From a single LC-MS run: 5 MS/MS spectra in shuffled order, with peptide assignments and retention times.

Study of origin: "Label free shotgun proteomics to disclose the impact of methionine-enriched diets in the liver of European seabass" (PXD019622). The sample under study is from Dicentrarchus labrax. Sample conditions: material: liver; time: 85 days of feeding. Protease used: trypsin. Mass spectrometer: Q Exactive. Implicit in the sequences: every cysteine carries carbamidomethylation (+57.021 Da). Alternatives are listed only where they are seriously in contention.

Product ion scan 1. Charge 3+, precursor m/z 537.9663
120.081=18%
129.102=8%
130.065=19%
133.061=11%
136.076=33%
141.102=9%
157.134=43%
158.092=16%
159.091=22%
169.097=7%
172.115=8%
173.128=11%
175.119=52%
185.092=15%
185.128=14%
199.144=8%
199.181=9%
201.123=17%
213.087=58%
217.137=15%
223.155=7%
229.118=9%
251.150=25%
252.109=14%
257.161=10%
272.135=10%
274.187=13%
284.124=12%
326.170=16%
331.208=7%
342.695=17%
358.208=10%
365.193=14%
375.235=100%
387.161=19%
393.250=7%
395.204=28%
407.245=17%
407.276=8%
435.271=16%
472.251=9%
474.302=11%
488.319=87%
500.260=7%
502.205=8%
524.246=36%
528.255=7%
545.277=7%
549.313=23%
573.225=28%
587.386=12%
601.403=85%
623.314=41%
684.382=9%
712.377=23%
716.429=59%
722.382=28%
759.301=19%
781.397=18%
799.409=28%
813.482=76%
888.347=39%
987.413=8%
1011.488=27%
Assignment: AILHNYSPDLITVR
How sure: very high, 99%
Annotated peaks:
120.081=18% ?
129.102=8% ?
130.065=19% ?
133.061=11% ?
136.076=33% Y immonium
141.102=9% ?
157.134=43% a2+
158.092=16% y1-NH3+
159.091=22% ?
169.097=7% ?
172.115=8% ?
173.128=11% internal TV-CO
175.119=52% y1+
185.092=15% internal SP
185.128=14% b2+
199.144=8% ?
199.181=9% ?
201.123=17% internal TV
213.087=58% internal PD
217.137=15% ?
223.155=7% internal LH-CO
229.118=9% internal DL
251.150=25% internal LH
252.109=14% internal HN
257.161=10% y2-NH3+
272.135=10% ?
274.187=13% y2+
284.124=12% ?
326.170=16% internal PDL
331.208=7% ?
342.695=17% ?
358.208=10% y3-NH3+
365.193=14% internal LHN
375.235=100% y3+
387.161=19% ?
393.250=7% ?
395.204=28% ?
407.245=17% y7++
407.276=8% a4+
435.271=16% b4+
472.251=9% ?
474.302=11% ?
488.319=87% y4+
500.260=7% ?
502.205=8% internal HNYS
524.246=36% ?
528.255=7% internal LHNY
545.277=7% ?
549.313=23% b5+
573.225=28% ?
587.386=12% ?
601.403=85% y5+
623.314=41% ?
684.382=9% a6+
712.377=23% b6+
716.429=59% y6+
722.382=28% ?
759.301=19% ?
781.397=18% b7-H2O+
799.409=28% b7+
813.482=76% y7+
888.347=39% ?
987.413=8% ?
1011.488=27% b9+
Eluted at 75.7 min

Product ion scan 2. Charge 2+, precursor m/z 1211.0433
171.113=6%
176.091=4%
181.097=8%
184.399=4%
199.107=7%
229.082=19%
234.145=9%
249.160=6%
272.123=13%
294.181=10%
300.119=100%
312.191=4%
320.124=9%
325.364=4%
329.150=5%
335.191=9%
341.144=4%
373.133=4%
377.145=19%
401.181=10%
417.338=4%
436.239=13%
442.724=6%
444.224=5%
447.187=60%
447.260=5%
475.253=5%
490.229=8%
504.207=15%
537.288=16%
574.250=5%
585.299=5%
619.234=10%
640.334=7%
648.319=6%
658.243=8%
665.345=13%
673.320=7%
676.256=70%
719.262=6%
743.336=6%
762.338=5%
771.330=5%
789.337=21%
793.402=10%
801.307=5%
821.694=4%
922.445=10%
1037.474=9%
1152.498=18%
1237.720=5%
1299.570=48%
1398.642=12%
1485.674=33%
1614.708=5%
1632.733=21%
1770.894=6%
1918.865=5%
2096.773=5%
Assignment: [+42.0106]-ADAFGDGLFSVFDDEQQTTTSK
How sure: very high, 99%
Annotated peaks:
171.113=6% internal GL
176.091=4% ?
181.097=8% ?
184.399=4% ?
199.107=7% ?
229.082=19% b2+
234.145=9% y2+
249.160=6% ?
272.123=13% a3+
294.181=10% ?
300.119=100% b3+
312.191=4% ?
320.124=9% internal FGD
325.364=4% ?
329.150=5% ?
335.191=9% y3+
341.144=4% ?
373.133=4% internal DEQ
377.145=19% internal FGDG
401.181=10% ?
417.338=4% ?
436.239=13% y4+
442.724=6% ?
444.224=5% ?
447.187=60% b4+
447.260=5% internal LFSV
475.253=5% ?
490.229=8% ?
504.207=15% b5+
537.288=16% y5+
574.250=5% ?
585.299=5% ?
619.234=10% b6+
640.334=7% ?
648.319=6% y6-NH3+
658.243=8% b7-H2O+
665.345=13% y6+
673.320=7% ?
676.256=70% b7+
719.262=6% ?
743.336=6% y13++
762.338=5% ?
771.330=5% b8-H2O+
789.337=21% b8+
793.402=10% y7+
801.307=5% ?
821.694=4% ?
922.445=10% y8+
1037.474=9% y9+
1152.498=18% y10+
1237.720=5% ?
1299.570=48% y11+
1398.642=12% y12+
1485.674=33% y13+
1614.708=5% y14-H2O+
1632.733=21% y14+
1770.894=6% ?
1918.865=5% ?
2096.773=5% ?
Eluted at 151.5 min

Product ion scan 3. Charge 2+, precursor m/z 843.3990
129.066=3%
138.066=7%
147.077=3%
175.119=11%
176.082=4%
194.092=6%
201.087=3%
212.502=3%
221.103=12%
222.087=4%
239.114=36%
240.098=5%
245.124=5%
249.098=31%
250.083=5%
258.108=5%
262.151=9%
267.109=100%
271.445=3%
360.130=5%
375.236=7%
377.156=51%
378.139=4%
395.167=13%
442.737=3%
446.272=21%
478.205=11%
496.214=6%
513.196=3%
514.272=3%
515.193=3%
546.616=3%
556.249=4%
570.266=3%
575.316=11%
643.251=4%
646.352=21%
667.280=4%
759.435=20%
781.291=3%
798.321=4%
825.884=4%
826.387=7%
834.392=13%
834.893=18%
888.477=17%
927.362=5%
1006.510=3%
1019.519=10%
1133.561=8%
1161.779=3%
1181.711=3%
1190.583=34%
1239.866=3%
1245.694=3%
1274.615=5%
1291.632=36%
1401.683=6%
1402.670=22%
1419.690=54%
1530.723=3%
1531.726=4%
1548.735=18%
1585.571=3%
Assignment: HEQTGNMELAEALSR
How sure: very high, 99%
Annotated peaks:
129.066=3% ?
138.066=7% ?
147.077=3% ?
175.119=11% y1+
176.082=4% ?
194.092=6% ?
201.087=3% internal AE
212.502=3% ?
221.103=12% ?
222.087=4% ?
239.114=36% a2+
240.098=5% internal EQ-H2O
245.124=5% y2-NH3+
249.098=31% b2-H2O+
250.083=5% ?
258.108=5% internal EQ
262.151=9% y2+
267.109=100% b2+
271.445=3% ?
360.130=5% ?
375.236=7% y3+
377.156=51% b3-H2O+
378.139=4% b3-NH3+
395.167=13% b3+
442.737=3% ?
446.272=21% y4+
478.205=11% b4-H2O+
496.214=6% b4+
513.196=3% ?
514.272=3% ?
515.193=3% ?
546.616=3% ?
556.249=4% b10++
570.266=3% ?
575.316=11% y5+
643.251=4% ?
646.352=21% y6+
667.280=4% b6+
759.435=20% y7+
781.291=3% b7-NH3+
798.321=4% b7+
825.884=4% ?
826.387=7% ?
834.392=13% precursor-H2O++
834.893=18% precursor-NH3++
888.477=17% y8+
927.362=5% b8+
1006.510=3% ?
1019.519=10% y9+
1133.561=8% y10+
1161.779=3% ?
1181.711=3% ?
1190.583=34% y11+
1239.866=3% ?
1245.694=3% ?
1274.615=5% y12-NH3+
1291.632=36% y12+
1401.683=6% y13-H2O+
1402.670=22% y13-NH3+
1419.690=54% y13+
1530.723=3% y14-H2O+
1531.726=4% y14-H2O+ isotope
1548.735=18% y14+
1585.571=3% ?
Eluted at 59.2 min

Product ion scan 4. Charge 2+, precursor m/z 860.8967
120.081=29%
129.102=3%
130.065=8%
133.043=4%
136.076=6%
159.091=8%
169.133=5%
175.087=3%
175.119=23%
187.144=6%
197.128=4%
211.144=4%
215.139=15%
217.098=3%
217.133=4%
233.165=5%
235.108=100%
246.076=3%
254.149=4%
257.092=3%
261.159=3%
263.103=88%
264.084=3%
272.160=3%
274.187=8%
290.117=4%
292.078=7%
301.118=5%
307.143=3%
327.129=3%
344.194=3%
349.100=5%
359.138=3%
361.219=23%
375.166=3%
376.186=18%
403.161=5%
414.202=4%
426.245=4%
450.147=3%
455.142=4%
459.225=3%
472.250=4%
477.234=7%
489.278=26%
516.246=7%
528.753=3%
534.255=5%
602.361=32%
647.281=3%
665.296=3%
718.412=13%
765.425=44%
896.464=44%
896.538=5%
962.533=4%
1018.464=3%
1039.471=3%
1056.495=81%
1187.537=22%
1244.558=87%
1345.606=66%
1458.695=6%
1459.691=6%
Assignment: DFLTGMCMYLQSVR
How sure: very high, 99%
Annotated peaks:
120.081=29% F immonium
129.102=3% ?
130.065=8% ?
133.043=4% C(cam) immonium
136.076=6% Y immonium
159.091=8% ?
169.133=5% ?
175.087=3% ?
175.119=23% y1+
187.144=6% internal LT-CO
197.128=4% internal LT-H2O
211.144=4% ?
215.139=15% internal LT
217.098=3% ?
217.133=4% ?
233.165=5% internal FL-CO
235.108=100% a2+
246.076=3% ?
254.149=4% internal LTG-H2O
257.092=3% ?
261.159=3% internal FL
263.103=88% b2+
264.084=3% internal MC-CO
272.160=3% internal LTG
274.187=8% y2+
290.117=4% internal TGM
292.078=7% internal MC
301.118=5% ?
307.143=3% ?
327.129=3% ?
344.194=3% y3-NH3+
349.100=5% internal GMC
359.138=3% ?
361.219=23% y3+
375.166=3% ?
376.186=18% b3+
403.161=5% ?
414.202=4% ?
426.245=4% ?
450.147=3% internal TGMC
455.142=4% internal CMY
459.225=3% b4-H2O+
472.250=4% y4-NH3+
477.234=7% b4+
489.278=26% y4+
516.246=7% b5-H2O+
528.753=3% y8++
534.255=5% b5+
602.361=32% y5+
647.281=3% b6-H2O+
665.296=3% b6+
718.412=13% ?
765.425=44% y6+
896.464=44% y7+
896.538=5% ?
962.533=4% ?
1018.464=3% ?
1039.471=3% y8-NH3+
1056.495=81% y8+
1187.537=22% y9+
1244.558=87% y10+
1345.606=66% y11+
1458.695=6% y12+
1459.691=6% y12+ isotope
Eluted at 146.4 min

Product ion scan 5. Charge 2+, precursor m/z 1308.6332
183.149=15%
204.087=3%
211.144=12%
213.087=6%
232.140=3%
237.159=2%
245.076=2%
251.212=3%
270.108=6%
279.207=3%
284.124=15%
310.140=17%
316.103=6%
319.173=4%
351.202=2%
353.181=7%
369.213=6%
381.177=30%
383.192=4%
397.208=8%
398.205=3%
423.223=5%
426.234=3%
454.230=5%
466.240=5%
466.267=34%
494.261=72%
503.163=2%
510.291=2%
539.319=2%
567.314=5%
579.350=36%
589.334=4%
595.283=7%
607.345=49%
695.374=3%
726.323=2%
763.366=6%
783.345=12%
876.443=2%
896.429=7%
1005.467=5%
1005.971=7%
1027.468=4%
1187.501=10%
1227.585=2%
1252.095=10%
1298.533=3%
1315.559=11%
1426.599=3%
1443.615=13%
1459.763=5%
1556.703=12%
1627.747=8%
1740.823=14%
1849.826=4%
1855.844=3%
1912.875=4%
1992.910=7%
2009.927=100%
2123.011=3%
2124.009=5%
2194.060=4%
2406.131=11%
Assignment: LPPDAIPGDLALQQCMLGMEFSGR
How sure: very high, 99%
Annotated peaks:
183.149=15% a2+
204.087=3% ?
211.144=12% b2+
213.087=6% internal PD
232.140=3% y2+
237.159=2% ?
245.076=2% ?
251.212=3% ?
270.108=6% internal PGD
279.207=3% ?
284.124=15% internal PDA
310.140=17% internal PPD
316.103=6% ?
319.173=4% y3+
351.202=2% ?
353.181=7% ?
369.213=6% ?
381.177=30% internal PPDA
383.192=4% internal IPGD
397.208=8% internal PDAI
398.205=3% ?
423.223=5% b4+
426.234=3% ?
454.230=5% internal PGDLA
466.240=5% y4+
466.267=34% a5+
494.261=72% b5+
503.163=2% ?
510.291=2% ?
539.319=2% ?
567.314=5% internal PGDLAL
579.350=36% a6+
589.334=4% b6-H2O+
595.283=7% y5+
607.345=49% b6+
695.374=3% ?
726.323=2% y6+
763.366=6% ?
783.345=12% y7+
876.443=2% b9+
896.429=7% y8+
1005.467=5% y18++
1005.971=7% y18++ isotope
1027.468=4% y9+
1187.501=10% y10+
1227.585=2% ?
1252.095=10% y23++
1298.533=3% y11-NH3+
1315.559=11% y11+
1426.599=3% y12-NH3+
1443.615=13% y12+
1459.763=5% ?
1556.703=12% y13+
1627.747=8% y14+
1740.823=14% y15+
1849.826=4% ?
1855.844=3% y16+
1912.875=4% y17+
1992.910=7% y18-NH3+
2009.927=100% y18+
2123.011=3% y19+
2124.009=5% y19+ isotope
2194.060=4% y20+
2406.131=11% y22+
Eluted at 143.7 min